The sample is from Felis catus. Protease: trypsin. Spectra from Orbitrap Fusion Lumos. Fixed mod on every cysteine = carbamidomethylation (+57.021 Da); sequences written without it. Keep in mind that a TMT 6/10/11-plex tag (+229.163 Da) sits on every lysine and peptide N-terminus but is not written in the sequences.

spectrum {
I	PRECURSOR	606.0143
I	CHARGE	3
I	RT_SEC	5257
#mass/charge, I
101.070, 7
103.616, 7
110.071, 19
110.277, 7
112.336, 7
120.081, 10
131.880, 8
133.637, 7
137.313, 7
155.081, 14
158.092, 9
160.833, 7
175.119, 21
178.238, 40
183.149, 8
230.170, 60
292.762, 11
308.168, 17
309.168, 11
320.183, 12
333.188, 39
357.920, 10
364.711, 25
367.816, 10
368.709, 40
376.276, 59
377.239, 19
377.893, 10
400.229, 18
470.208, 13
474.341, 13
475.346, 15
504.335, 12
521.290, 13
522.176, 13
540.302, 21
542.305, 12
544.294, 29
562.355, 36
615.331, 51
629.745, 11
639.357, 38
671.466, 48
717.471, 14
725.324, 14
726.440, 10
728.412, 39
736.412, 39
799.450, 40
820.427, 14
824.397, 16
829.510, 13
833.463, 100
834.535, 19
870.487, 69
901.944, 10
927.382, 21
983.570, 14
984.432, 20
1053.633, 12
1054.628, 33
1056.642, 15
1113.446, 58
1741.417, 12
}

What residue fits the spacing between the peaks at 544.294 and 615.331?
Subtraction gives 71.037, which matches the residue mass of alanine (A) (71.037).

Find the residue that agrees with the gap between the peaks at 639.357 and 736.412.
It works out to 97.055, which fits proline (P) (residue mass 97.053).

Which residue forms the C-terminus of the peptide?
Arginine (R)

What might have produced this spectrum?
AQDALAALPPPAAPAGR (high)

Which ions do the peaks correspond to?
833.463 = y9, 870.487 = b7, 230.170 = whole tag, 615.331 = b4, 799.450 = b6, 368.709 = y8++, 728.412 = b5, 736.412 = y8, 639.357 = y7, 544.294 = b3, 175.119 = y1, 400.229 = y4, 983.570 = b8, 542.305 = y6, 320.183 = y7++, 158.092 = y1-NH3, 101.070 = Q immonium

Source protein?
Cordon-bleu ubiquitin-like domain-containing protein (COBLL1, A0ABI7ZJ39), residues 28 to 44.

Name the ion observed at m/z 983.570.
That peak, m/z 983.570, is b8: the first 8 residues (AQDALAAL), charge 1+.

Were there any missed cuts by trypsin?
None.

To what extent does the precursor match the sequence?
Theoretical m/z = 606.0141, thus error = +0.3 ppm.